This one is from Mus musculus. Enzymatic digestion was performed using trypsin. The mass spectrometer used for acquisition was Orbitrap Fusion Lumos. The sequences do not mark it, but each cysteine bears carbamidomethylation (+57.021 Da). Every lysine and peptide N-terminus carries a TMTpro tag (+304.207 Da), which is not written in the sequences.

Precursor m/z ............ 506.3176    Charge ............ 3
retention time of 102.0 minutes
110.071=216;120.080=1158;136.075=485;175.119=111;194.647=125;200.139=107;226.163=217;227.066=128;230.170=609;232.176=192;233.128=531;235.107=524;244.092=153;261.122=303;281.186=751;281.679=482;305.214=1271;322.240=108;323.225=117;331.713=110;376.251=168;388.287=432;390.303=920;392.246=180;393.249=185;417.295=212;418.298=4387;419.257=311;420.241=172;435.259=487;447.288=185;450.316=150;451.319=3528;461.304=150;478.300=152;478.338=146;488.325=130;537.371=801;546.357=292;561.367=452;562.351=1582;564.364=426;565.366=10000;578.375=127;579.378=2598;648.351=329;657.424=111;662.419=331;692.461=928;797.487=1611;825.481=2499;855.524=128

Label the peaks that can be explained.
[(120.080, "Imm-F"), (136.075, "Imm-Y"), (226.163, "y1++"), (233.128, "int. PY-CO"), (261.122, "int. PY"), (281.679, "y2-NH3++"), (305.214, "whole tag"), (390.303, "a1"), (418.298, "b1"), (451.319, "y1"), (537.371, "a2"), (561.367, "y2-H2O"), (562.351, "y2-NH3"), (565.366, "b2"), (579.378, "y2"), (662.419, "b3"), (692.461, "y3"), (797.487, "a4"), (825.481, "b4"), (855.524, "y4")]

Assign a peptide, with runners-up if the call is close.
1) LFPYIQK (confidence 0.99)

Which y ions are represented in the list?
y1, y2, y3 and y4.